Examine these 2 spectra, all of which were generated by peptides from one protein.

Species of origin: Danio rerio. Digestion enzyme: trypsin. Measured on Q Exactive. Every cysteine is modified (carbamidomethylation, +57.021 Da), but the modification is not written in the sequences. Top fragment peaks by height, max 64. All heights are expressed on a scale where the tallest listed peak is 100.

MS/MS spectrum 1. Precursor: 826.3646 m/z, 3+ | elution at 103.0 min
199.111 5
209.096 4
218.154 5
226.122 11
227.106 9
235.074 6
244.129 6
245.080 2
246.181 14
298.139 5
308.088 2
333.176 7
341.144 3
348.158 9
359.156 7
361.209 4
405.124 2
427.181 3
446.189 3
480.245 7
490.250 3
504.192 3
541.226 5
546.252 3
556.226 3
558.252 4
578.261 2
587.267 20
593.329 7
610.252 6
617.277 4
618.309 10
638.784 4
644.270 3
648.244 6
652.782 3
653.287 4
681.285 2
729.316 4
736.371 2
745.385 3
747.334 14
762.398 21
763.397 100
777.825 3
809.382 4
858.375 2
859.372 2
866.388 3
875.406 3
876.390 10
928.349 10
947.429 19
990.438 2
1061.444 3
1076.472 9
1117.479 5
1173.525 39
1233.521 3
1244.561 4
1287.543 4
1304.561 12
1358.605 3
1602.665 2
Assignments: 246.181 (y2), 361.209 (y3), 490.250 (y4), 618.309 (y6), 876.390 (y8), 947.429 (y9), 1076.472 (y10), 1173.525 (y11), 587.267 (y11++), 1244.561 (y12), 1358.605 (y13), 1602.665 (y15), 1117.479 (y21++), 244.129 (b2), 359.156 (b3), 446.189 (b4), 648.244 (b6), 875.406 (b8), 990.438 (b9), 1233.521 (b11), 1304.561 (b12), 652.782 (b12++), 859.372 (y8-NH3), 578.261 (y11-H2O++), 341.144 (b3-H2O), 858.375 (b8-NH3), 1287.543 (b12-NH3), 644.270 (b12-NH3++), 298.139 (internal APE), 405.124 (internal DSSD), 427.181 (internal PEAE), 556.226 (internal PEAEE), 653.287 (b12++ isotope)
Proposed peptide: DKDSSDVKDENAPEAEEGAEDVK
Match confidence: confident, 99%

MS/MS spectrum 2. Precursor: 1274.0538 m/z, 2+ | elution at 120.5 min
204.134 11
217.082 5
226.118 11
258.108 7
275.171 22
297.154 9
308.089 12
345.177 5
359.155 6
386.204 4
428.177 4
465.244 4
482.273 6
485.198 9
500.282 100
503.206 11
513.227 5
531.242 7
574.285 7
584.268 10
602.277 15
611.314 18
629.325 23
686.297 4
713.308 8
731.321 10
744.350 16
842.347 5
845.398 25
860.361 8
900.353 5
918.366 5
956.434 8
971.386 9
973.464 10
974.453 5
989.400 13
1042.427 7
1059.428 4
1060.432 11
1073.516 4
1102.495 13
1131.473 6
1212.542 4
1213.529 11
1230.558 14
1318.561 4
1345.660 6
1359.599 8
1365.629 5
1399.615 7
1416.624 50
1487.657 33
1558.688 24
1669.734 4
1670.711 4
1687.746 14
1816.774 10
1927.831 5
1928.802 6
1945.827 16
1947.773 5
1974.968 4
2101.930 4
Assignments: 204.134 (y2), 275.171 (y3), 500.282 (y5), 629.325 (y6), 744.350 (y7), 845.398 (y8), 973.464 (y9), 1102.495 (y10), 1230.558 (y11), 1359.599 (y12), 1416.624 (y13), 1487.657 (y14), 1558.688 (y15), 1687.746 (y16), 1816.774 (y17), 1945.827 (y18), 2101.930 (y20), 258.108 (b3), 359.155 (b4), 503.206 (b6), 602.277 (b7), 731.321 (b8), 860.361 (b9), 989.400 (b10), 1060.432 (b11), 1131.473 (b12), 386.204 (y4-NH3), 611.314 (y6-H2O), 956.434 (y9-NH3), 1212.542 (y11-H2O), 1213.529 (y11-NH3), 1669.734 (y16-H2O), 1670.711 (y16-NH3), 1927.831 (y18-H2O), 1928.802 (y18-NH3), 428.177 (b5-H2O), 485.198 (b6-H2O), 584.268 (b7-H2O), 713.308 (b8-H2O), 842.347 (b9-H2O), 971.386 (b10-H2O), 1042.427 (b11-H2O), 574.285 (a7), 217.082 (internal DT), 226.118 (internal PQ), 297.154 (internal PQA), 345.177 (internal TSGV)
Proposed peptide: AADTSGVEEEAAGEQEQTDEPQAGK
Match confidence: confident, 99%

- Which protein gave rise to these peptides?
  Enolase-phosphatase E1 (si:ch211-137a8.4, X1WH50).

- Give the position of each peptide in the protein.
  DKDSSDVKDENAPEAEEGAEDVK (325-347), AADTSGVEEEAAGEQEQTDEPQAGK (398-422).

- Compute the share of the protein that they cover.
  48 of 622 amino acid residues (8%).